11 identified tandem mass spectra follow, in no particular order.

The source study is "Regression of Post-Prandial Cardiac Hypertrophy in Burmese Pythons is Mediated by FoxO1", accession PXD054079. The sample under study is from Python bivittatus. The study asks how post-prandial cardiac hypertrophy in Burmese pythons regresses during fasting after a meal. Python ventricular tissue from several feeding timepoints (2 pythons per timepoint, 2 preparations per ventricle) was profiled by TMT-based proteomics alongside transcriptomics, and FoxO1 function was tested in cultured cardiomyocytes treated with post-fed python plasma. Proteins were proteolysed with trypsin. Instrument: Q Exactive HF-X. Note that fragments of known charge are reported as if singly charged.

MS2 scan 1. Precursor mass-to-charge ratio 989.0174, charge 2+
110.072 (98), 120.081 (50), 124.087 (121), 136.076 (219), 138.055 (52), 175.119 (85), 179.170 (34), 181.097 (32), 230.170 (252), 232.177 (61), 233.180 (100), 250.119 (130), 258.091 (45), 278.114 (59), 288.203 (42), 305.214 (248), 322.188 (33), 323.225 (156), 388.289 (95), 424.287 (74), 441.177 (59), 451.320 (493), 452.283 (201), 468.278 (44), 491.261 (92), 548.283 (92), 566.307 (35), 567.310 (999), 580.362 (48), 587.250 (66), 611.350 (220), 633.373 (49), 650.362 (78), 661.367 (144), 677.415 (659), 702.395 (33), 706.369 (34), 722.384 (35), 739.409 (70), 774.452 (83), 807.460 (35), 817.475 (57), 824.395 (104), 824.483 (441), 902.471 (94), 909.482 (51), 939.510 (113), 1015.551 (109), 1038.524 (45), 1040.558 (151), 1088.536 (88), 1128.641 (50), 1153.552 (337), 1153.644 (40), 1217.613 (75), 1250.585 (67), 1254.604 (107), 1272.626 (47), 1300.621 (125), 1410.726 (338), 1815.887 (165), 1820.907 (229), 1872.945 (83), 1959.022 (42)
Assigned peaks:
451.320: y1 +K(tmtpro)
580.362: y2 +E
677.415: y3 +P
824.483: y4 +F
939.510: y5 +D
1040.558: y6 +T
1153.644: y7 +I
1410.726: y9 +PC(cam)
452.283: b1 +(tmtpro)-F
567.310: b2 +D
824.395: b4 +PC(cam)
1038.524: b6 +IT
1153.552: b7 +D
1300.621: b8 +F
807.460: y4-NH3
424.287: a1
1272.626: a8
258.091: int PC(cam)
587.250: int PC(cam)ITD
120.081: F immonium
305.214: whole tag
Rank 1: (tmtpro)-FDPC(cam)ITDFPEK(tmtpro) [firm]
Formula: C78[13C]14H139N15[15N]4O26S | From protein: Sorting nexin-17 (SNX17, A0A9F2QA49) | Taxon: Python bivittatus

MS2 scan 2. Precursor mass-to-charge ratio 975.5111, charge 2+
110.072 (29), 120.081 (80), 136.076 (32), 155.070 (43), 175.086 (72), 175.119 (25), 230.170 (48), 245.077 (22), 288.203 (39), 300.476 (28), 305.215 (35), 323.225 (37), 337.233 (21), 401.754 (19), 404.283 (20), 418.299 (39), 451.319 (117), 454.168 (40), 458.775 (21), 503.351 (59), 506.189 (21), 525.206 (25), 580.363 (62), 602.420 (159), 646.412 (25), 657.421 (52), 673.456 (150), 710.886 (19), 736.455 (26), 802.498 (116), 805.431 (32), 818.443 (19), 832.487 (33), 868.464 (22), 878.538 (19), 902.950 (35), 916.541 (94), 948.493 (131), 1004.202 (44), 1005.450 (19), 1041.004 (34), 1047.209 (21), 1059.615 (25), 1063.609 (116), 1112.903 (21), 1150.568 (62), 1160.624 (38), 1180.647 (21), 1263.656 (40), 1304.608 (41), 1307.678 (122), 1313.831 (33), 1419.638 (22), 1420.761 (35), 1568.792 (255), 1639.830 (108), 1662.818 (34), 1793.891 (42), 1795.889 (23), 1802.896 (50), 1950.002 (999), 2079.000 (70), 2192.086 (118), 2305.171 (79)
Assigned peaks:
175.119: y1 +R
288.203: y2 +L
1005.450: y8
1304.608: y10 +WL
1419.638: y11 +D
418.299: b1 +(tmtpro)-L
646.412: b3 +ID
832.487: b4 +W
1059.615: b6 +LN
1662.818: b11
305.215: whole tag
Rank 1: (tmtpro)-LIDWLNPEMMDLR [good]
Formula: C81[13C]7H141N19[15N]2O24S2 | From protein: Leukocyte elastase inhibitor (LOC103051813, A0A9F5IG69) | Taxon: Python bivittatus

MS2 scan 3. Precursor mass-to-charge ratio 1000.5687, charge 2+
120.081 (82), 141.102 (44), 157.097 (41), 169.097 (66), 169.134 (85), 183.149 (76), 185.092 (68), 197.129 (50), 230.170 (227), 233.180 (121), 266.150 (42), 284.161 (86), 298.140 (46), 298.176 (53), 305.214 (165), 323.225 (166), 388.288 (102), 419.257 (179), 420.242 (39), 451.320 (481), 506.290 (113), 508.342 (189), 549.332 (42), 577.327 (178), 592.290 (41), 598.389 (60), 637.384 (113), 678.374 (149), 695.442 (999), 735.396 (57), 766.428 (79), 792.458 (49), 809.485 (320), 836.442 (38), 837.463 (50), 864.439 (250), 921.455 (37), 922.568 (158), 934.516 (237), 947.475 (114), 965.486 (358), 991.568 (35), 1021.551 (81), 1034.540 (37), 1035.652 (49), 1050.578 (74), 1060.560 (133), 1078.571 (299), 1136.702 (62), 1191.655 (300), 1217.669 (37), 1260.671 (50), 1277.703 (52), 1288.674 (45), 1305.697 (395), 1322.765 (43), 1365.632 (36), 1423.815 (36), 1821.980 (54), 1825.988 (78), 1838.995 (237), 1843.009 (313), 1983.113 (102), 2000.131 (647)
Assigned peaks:
451.320: y1 +K(tmtpro)
598.389: y2 +F
695.442: y3 +P
809.485: y4 +N
922.568: y5 +L
1035.652: y6 +I
1136.702: y7 +T
1322.765: y9 +GE
1423.815: y10 +T
419.257: b1 +(tmtpro)-N
506.290: b2 +S
577.327: b3 +A
678.374: b4 +T
735.396: b5 +G
864.439: b6 +E
965.486: b7 +T
1078.571: b8 +I
1191.655: b9 +L
1305.697: b10 +N
792.458: y4-NH3
947.475: b7-H2O
1060.560: b8-H2O
1288.674: b10-NH3
549.332: a3
836.442: a6
1050.578: a8
1277.703: a10
991.568: parent-H2O 2+
2000.131: parent
120.081: F immonium
305.214: whole tag
Rank 1: (tmtpro)-NSATGETILNPFK(tmtpro) [firm]
Formula: C77[13C]14H148N18[15N]4O27 | From protein: Protein ADP-ribosylarginine hydrolase-like protein 1 isoform X1 (ADPRHL1, A0A9F5MPV3) | Taxon: Python bivittatus

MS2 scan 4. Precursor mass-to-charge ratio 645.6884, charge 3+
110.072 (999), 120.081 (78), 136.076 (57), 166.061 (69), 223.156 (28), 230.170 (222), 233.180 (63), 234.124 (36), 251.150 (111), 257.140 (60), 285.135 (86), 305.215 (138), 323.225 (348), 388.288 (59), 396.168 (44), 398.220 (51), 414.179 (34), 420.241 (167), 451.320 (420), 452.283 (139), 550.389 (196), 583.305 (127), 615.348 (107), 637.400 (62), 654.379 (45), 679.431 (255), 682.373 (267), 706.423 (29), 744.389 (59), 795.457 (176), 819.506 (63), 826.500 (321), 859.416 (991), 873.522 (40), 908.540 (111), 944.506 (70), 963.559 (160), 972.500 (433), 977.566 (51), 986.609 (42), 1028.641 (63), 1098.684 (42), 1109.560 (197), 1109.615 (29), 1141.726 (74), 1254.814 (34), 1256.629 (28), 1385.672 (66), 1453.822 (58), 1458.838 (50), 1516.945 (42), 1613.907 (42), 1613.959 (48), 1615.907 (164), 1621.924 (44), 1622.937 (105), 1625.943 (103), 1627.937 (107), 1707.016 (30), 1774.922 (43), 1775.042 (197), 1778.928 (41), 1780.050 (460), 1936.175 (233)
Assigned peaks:
451.320: y1 +K(tmtpro)
550.389: y2 +V
679.431: y3 +E
826.500: y4 +F
963.559: y5 +H
452.283: b1 +(tmtpro)-F
615.348: b2 +Y
744.389: b3 +E
859.416: b4 +D
972.500: b5 +I
1109.560: b6 +H
1256.629: b7 +F
1385.672: b8 +E
944.506: a5
223.156: int IH-CO
251.150: int IH
257.140: int HF-CO
285.135: int HF
396.168: int HFE-H2O
398.220: int IHF
414.179: int HFE
110.072: H immonium
120.081: F immonium
136.076: Y immonium
305.215: whole tag
Rank 1: (tmtpro)-FYEDIHFEVK(tmtpro) [firm]
Formula: C80[13C]14H137N15[15N]4O24 | From protein: Phospholipid scramblase (LOC103048889, A0A9F5MY00) | Taxon: Python bivittatus

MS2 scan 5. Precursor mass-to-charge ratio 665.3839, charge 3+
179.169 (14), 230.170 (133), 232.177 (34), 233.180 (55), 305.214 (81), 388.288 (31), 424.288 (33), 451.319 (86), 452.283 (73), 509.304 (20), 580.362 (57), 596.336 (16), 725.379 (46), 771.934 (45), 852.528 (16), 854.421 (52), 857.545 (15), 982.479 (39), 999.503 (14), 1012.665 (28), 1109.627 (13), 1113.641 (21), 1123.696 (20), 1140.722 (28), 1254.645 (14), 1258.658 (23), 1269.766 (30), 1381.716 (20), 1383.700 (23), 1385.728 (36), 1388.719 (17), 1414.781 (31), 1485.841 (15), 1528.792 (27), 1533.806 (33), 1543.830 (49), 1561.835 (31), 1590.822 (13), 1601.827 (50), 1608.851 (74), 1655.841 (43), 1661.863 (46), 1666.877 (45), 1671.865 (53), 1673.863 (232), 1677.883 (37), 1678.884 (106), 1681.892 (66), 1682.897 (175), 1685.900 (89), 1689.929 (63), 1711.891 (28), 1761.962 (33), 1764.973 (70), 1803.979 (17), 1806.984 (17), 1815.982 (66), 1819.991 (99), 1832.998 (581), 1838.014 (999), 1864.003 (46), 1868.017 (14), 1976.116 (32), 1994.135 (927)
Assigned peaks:
451.319: y1 +K(tmtpro)
580.362: y2 +E
1012.665: y3 +K(tmtpro)
1140.722: y4 +Q
1269.766: y5 +E
1485.841: y7 +SE
771.934: y8 2+ +G
452.283: b1 +(tmtpro)-F
509.304: b2 +G
596.336: b3 +S
725.379: b4 +E
854.421: b5 +E
982.479: b6 +Q
1414.781: b7 +K(tmtpro)
1543.830: b8 +E
1123.696: y4-NH3
424.288: a1
1994.135: parent
305.214: whole tag
Rank 1: (tmtpro)-FGSEEQK(tmtpro)EK(tmtpro) [good]
Formula: C70[13C]21H147N15[15N]6O27 | From protein: Short-chain specific acyl-CoA dehydrogenase, mitochondrial (ACADS, A0A9F5IRZ8) | Taxon: Python bivittatus

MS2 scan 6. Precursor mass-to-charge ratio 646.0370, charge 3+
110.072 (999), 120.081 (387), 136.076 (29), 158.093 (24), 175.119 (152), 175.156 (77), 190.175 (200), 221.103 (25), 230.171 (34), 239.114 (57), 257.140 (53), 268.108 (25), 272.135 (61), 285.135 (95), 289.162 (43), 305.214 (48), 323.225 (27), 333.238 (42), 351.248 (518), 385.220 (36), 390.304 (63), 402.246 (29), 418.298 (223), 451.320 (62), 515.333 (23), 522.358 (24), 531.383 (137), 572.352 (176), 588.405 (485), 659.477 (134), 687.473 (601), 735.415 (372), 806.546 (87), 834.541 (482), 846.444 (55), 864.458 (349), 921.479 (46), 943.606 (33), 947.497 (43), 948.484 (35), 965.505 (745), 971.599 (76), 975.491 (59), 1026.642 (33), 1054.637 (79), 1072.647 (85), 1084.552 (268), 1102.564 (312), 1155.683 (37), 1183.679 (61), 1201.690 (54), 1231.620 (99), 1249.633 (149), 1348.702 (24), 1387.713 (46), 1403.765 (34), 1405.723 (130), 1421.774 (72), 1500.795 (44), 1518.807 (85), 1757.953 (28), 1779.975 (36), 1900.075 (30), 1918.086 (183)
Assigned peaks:
175.119: y1 +R
289.162: y2 +N
402.246: y3 +L
515.333: y4 +L
572.352: y5 +G
735.415: y6 +Y
864.458: y7 +E
965.505: y8 +T
1102.564: y9 +H
1249.633: y10 +F
1348.702: y11 +V
1405.723: y12 +G
1518.807: y13 +I
418.298: b1 +(tmtpro)-L
531.383: b2 +I
588.405: b3 +G
687.473: b4 +V
834.541: b5 +F
971.599: b6 +H
1072.647: b7 +T
1201.690: b8 +E
1421.774: b10 +YG
158.093: y1-NH3
272.135: y2-NH3
385.220: y3-NH3
846.444: y7-H2O
947.497: y8-H2O
948.484: y8-NH3
1084.552: y9-H2O
1231.620: y10-H2O
1387.713: y12-H2O
1500.795: y13-H2O
1054.637: b7-H2O
1183.679: b8-H2O
1403.765: b10-H2O
390.304: a1
659.477: a4
806.546: a5
943.606: a6
221.103: int HT-H2O
239.114: int HT
257.140: int FH-CO
285.135: int FH
110.072: H immonium
120.081: F immonium
136.076: Y immonium
305.214: whole tag
Rank 1: (tmtpro)-LIGVFHTEYGLLNR [firm]
Formula: C84[13C]7H143N21[15N]2O23 | From protein: Protein NipSnap homolog 3A isoform X1 (NIPSNAP3A, A0A9F2QUZ6) | Taxon: Python bivittatus

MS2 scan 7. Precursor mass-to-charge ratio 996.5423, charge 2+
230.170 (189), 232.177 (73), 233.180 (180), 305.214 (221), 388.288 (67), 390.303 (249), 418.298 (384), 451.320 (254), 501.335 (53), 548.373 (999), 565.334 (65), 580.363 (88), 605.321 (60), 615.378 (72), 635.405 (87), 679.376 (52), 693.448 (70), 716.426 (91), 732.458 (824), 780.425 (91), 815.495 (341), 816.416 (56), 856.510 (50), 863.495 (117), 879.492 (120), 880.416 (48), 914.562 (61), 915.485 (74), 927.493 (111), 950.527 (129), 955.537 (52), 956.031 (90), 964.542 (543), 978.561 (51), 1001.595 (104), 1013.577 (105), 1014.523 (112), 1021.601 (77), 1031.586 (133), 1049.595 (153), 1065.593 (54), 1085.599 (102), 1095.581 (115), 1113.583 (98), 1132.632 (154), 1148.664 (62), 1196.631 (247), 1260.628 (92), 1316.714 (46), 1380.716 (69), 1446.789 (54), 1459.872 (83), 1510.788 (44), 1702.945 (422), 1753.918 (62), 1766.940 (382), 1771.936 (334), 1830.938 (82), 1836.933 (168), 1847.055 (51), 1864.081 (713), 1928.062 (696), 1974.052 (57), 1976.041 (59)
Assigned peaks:
451.320: y1 +K(tmtpro)
548.373: y2 +P
635.405: y3 +S
732.458: y4 +P
879.492: y5 +M(ox)
978.561: y6 +V
1065.593: y7 +S
418.298: b1 +(tmtpro)-I
565.334: b2 +M(ox)
679.376: b3 +N
780.425: b4 +T
927.493: b5 +F
1014.523: b6 +S
1113.583: b7 +V
1260.628: b8 +M(ox)
815.495: y5-CH4SO
914.562: y6-CH4SO
1001.595: y7-CH4SO
1148.664: y8-CH4SO
1510.788: y11-CH4SO
501.335: b2-CH4SO
615.378: b3-CH4SO
716.426: b4-CH4SO
863.495: b5-CH4SO
950.527: b6-CH4SO
1049.595: b7-CH4SO
1095.581: b7-H2O
1196.631: b8-CH4SO
1380.716: b10-CH4SO
390.303: a1
1085.599: a7
964.542: parent-CH4SO 2+
305.214: whole tag
Rank 1: (tmtpro)-IM(ox)NTFSVM(ox)PSPK(tmtpro) [firm]
Formula: C76[13C]14H148N16[15N]4O25S2

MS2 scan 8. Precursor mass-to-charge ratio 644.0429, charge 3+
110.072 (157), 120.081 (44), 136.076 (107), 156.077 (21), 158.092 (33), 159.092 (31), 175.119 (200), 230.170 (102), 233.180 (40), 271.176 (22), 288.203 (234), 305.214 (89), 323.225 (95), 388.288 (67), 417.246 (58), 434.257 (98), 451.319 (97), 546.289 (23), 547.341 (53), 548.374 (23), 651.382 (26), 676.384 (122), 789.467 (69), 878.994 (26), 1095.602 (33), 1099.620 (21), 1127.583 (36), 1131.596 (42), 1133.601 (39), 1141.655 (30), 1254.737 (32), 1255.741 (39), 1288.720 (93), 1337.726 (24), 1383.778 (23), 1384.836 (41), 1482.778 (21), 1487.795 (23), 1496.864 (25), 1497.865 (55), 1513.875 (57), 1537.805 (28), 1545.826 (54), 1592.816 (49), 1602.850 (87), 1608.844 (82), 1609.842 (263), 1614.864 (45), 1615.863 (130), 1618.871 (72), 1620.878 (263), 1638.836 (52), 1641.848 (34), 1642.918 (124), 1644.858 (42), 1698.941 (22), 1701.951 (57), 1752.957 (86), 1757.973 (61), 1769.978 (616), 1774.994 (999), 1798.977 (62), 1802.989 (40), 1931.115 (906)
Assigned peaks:
175.119: y1 +R
288.203: y2 +L
417.246: y3 +E
546.289: y4 +E
1141.655: y6 +YK(tmtpro)
1254.737: y7 +L
1383.778: y8 +E
1496.864: y9 +L
434.257: b1 +(tmtpro)-E
547.341: b2 +L
676.384: b3 +E
789.467: b4 +L
1384.836: b6 +YK(tmtpro)
1513.875: b7 +E
1642.918: b8 +E
158.092: y1-NH3
271.176: y2-NH3
136.076: Y immonium
305.214: whole tag
1255.741: y7 iso1
Rank 1: (tmtpro)-ELELYK(tmtpro)EELR [firm]
Formula: C75[13C]14H146N16[15N]4O26 | From protein: GTP-binding protein 10 (GTPBP10, A0A9F2NVM4) | Taxon: Python bivittatus

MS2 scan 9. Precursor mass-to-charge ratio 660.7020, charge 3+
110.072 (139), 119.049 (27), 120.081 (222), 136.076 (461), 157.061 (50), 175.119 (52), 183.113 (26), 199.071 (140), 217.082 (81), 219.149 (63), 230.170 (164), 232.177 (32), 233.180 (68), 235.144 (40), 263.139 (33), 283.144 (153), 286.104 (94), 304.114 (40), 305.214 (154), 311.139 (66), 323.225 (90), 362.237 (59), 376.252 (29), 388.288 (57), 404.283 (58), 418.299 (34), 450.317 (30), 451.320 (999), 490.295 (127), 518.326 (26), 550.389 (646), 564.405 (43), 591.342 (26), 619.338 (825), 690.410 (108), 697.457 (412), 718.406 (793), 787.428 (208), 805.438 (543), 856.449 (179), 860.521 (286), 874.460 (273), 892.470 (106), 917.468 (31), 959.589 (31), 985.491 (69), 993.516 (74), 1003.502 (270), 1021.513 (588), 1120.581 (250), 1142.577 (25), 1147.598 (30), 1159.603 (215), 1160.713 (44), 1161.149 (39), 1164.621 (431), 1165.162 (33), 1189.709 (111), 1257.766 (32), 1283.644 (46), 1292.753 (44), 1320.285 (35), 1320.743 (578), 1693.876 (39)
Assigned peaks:
451.320: y1 +K(tmtpro)
550.389: y2 +V
697.457: y3 +F
860.521: y4 +Y
959.589: y5 +V
362.237: b1 +(tmtpro)-G
490.295: b2 +Q
619.338: b3 +E
718.406: b4 +V
805.438: b5 +S
892.470: b6 +S
1021.513: b7 +E
1120.581: b8 +V
1283.644: b9 +Y
787.428: b5-H2O
874.460: b6-H2O
1003.502: b7-H2O
591.342: a3
690.410: a4
993.516: a7
199.071: int SE-H2O
217.082: int SE
235.144: int VY-CO
263.139: int VY
283.144: int YF-CO
286.104: int SSE-H2O
304.114: int SSE
311.139: int YF
120.081: F immonium
136.076: Y immonium
305.214: whole tag
Rank 1: (tmtpro)-GQEVSSEVYFVK(tmtpro) [firm]
Formula: C78[13C]14H144N16[15N]4O27 | From protein: Ubiquitin carboxyl-terminal hydrolase (UCHL1, A0A9F5MSV6) | Taxon: Python bivittatus

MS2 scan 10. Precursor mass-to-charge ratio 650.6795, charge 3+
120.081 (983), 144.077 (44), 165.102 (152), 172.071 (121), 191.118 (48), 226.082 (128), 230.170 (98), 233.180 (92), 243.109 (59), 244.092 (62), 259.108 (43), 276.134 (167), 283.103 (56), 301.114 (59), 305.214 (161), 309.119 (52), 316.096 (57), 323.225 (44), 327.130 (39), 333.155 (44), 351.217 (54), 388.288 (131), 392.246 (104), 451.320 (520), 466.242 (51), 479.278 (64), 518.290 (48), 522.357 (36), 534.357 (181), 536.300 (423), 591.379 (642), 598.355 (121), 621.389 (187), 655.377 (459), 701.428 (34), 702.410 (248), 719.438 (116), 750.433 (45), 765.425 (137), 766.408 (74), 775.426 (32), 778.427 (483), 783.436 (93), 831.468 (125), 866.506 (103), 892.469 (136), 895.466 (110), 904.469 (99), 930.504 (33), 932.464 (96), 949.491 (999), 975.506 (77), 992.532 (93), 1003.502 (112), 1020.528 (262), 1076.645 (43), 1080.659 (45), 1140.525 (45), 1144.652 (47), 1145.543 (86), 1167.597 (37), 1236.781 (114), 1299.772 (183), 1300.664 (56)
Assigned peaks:
451.320: y1 +K(tmtpro)
598.355: y2 +M(ox)
655.377: y3 +G
783.436: y4 +Q
930.504: y5 +F
392.246: b1 +(tmtpro)-S
479.278: b2 +S
536.300: b3 +G
778.427: b5 +IE
892.469: b6 +N
949.491: b7 +G
1020.528: b8 +A
1167.597: b9 +F
534.357: y2-CH4SO
591.379: y3-CH4SO
719.438: y4-CH4SO
765.425: y4-H2O
766.408: y4-NH3
866.506: y5-CH4SO
518.290: b3-H2O
932.464: b7-NH3
1003.502: b8-NH3
750.433: a5
992.532: a8
144.077: int NG-CO
172.071: int NG
226.082: int EN-H2O
243.109: int NGA
244.092: int EN
276.134: int FQ
283.103: int ENG-H2O
301.114: int ENG
333.155: int FQG
120.081: F immonium
305.214: whole tag
Rank 1: (tmtpro)-SSGIENGAFQGM(ox)K(tmtpro) [firm]
Formula: C71[13C]14H138N18[15N]4O27S | From protein: Decorin (DCN, A0A9F2R0L6) | Taxon: Python bivittatus

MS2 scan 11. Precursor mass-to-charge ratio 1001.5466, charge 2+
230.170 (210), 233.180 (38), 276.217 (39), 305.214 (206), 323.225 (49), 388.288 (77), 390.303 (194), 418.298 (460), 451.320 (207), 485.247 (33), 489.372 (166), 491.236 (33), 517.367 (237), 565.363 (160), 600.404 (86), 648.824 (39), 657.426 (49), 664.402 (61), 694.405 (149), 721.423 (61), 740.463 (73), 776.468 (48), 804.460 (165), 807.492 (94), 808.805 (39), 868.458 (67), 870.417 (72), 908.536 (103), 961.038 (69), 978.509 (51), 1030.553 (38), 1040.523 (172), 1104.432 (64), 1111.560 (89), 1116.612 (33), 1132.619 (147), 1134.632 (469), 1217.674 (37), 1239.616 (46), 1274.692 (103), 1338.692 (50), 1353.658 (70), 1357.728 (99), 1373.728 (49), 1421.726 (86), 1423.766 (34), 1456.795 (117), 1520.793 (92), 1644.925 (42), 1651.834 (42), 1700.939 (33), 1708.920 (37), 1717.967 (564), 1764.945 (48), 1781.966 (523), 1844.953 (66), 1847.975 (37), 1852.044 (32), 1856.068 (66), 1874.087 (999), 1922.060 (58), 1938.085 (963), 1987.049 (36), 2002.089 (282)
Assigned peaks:
451.320: y1 +K(tmtpro)
565.363: y2 +N
694.405: y3 +E
807.492: y4 +L
908.536: y5 +T
1134.632: y7 +PE
1338.692: y9 +GM(ox)
418.298: b1 +(tmtpro)-I
517.367: b2 +V
664.402: b3 +M(ox)
721.423: b4 +G
868.458: b5 +M(ox)
1116.612: y7-H2O
1217.674: y8-CH4SO
1274.692: y9-CH4SO
1421.726: y10-CH4SO
1520.793: y11-CH4SO
600.404: b3-CH4SO
657.426: b4-CH4SO
804.460: b5-CH4SO
1030.553: b7-CH4SO
1373.728: b10-CH4SO
390.303: a1
489.372: a2
2002.089: parent
305.214: whole tag
Rank 1: (tmtpro)-IVM(ox)GM(ox)PETLENK(tmtpro) [firm]
Formula: C74[13C]14H150N16[15N]4O27S2 | From protein: Titin (TTN, A0A9F5I8Y1) | Taxon: Python bivittatus